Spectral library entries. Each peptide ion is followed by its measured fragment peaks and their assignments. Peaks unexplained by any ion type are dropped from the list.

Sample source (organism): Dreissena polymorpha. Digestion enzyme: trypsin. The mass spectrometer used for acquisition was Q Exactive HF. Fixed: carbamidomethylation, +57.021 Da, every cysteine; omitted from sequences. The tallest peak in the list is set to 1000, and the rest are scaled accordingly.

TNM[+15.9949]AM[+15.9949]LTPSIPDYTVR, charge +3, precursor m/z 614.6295
m/z 136.075; abundance 200; id Imm-Y
m/z 175.119; abundance 310; id y1+
m/z 216.098; abundance 86; id b2+
m/z 375.694; abundance 218; id y6++
m/z 434.170; abundance 72; id b4+
m/z 538.298; abundance 511; id y4+
m/z 581.207; abundance 121; id b5+
m/z 653.325; abundance 295; id y5+
m/z 694.293; abundance 70; id b6+
m/z 731.337; abundance 77; id b7-CH4SO+
m/z 750.378; abundance 1000; id y6+
m/z 777.334; abundance 93; id b7-H2O+
m/z 863.455; abundance 67; id y7+
m/z 950.492; abundance 75; id y8+
m/z 1047.548; abundance 360; id y9+
Estimated probability: 0.99